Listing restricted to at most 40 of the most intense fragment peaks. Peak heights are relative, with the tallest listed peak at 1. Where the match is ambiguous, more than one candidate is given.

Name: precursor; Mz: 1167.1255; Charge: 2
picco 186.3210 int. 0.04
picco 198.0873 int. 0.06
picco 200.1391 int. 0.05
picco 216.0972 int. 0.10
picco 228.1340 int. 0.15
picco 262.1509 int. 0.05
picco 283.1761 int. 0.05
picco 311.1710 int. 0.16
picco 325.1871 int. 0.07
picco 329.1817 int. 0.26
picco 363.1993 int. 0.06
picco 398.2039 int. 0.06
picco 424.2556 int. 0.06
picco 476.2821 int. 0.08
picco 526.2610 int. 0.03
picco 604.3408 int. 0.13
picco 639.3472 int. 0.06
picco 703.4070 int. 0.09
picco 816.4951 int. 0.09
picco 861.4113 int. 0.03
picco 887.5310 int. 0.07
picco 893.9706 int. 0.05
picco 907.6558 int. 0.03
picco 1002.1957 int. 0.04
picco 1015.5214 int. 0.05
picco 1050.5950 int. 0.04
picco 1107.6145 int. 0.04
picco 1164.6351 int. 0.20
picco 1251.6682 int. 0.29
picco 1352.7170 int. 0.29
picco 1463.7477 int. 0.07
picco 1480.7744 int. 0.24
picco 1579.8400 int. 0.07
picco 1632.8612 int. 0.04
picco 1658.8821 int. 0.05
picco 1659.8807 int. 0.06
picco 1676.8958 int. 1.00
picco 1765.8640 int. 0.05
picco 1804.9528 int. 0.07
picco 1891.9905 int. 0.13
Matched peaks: 1676.90 = y16; 1251.67 = y12; 1352.72 = y13; 329.18 = b3; 1480.77 = y14; 1164.64 = y11; 311.17 = b3-H2O; 228.13 = b2; 1891.99 = y18; 604.34 = y5; 216.10 = internal NT; 703.41 = y6; 816.50 = y7; 476.28 = y4; 1463.75 = y14-NH3; 1579.84 = y15; 1804.95 = y17; 887.53 = y8; 325.19 = internal QPV; 424.26 = b4-H2O; 363.20 = y3; 198.09 = internal NT-H2O; 639.35 = b6-H2O; 1659.88 = y16-NH3; 200.14 = a2; 893.97 = y17-H2O++; 262.15 = y2; 1658.88 = y16-H2O; 1050.60 = y9; 1107.61 = y10
Best match: LNTLSQPVQTSGGYALVQLTSR
Confidence: very strong
Precursor error: -1.0 ppm
Cleavages seen: 19 of 21
Organism: Chlorobaculum tepidum
Precursor neutral mass: 2332.236 Da
Residues the ladder does not order: L1-N2, S21-R22

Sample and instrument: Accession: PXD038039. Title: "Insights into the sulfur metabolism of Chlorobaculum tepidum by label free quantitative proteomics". The sample was obtained from Chlorobaculum tepidum TLS. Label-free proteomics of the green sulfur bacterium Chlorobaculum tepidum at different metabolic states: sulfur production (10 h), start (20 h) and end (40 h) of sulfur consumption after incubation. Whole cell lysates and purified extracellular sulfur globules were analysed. Experimental condition: material: whole cell lysate; time: 20 hours post incubation. For digestion, trypsin was used. Fragment ions were generated by HCD.